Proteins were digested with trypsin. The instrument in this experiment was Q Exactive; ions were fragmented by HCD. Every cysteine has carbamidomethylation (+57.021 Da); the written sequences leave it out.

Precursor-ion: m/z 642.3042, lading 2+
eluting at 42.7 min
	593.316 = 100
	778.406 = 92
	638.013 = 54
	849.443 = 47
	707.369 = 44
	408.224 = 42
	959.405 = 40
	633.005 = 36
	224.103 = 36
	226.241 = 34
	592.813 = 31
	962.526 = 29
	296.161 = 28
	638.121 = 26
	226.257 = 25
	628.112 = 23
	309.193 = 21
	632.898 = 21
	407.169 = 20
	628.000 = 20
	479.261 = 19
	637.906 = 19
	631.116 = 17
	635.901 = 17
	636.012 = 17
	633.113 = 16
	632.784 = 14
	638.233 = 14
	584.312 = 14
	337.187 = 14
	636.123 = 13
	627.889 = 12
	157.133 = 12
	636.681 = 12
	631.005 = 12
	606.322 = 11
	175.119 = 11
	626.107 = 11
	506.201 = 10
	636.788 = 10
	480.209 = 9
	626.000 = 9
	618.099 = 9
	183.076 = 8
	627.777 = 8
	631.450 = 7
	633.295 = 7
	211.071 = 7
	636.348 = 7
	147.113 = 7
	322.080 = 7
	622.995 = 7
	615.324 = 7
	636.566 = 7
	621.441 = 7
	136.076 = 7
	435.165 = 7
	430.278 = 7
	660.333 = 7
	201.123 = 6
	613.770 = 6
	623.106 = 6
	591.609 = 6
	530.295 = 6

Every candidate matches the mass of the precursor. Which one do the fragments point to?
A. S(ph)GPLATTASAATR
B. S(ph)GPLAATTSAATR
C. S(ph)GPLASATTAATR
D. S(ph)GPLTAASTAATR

It's B: S(ph)GPLAATTSAATR. The b and y ion matches total 8 for A, 10 for B, 8 for C and 7 for D.

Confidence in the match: 0.99
Fragment matches: 175.119 [y1], 606.322 [y6], 707.369 [y7], 778.406 [y8], 849.443 [y9], 962.526 [y10], 530.295 [y11++], 322.080 [b3], 435.165 [b4], 506.201 [b5], 224.103 [b3-H3PO4], 337.187 [b4-H3PO4], 408.224 [b5-H3PO4], 479.261 [b6-H3PO4], 407.169 [a4], 593.316 [parent-H3PO4++], 633.295 [parent-H2O++]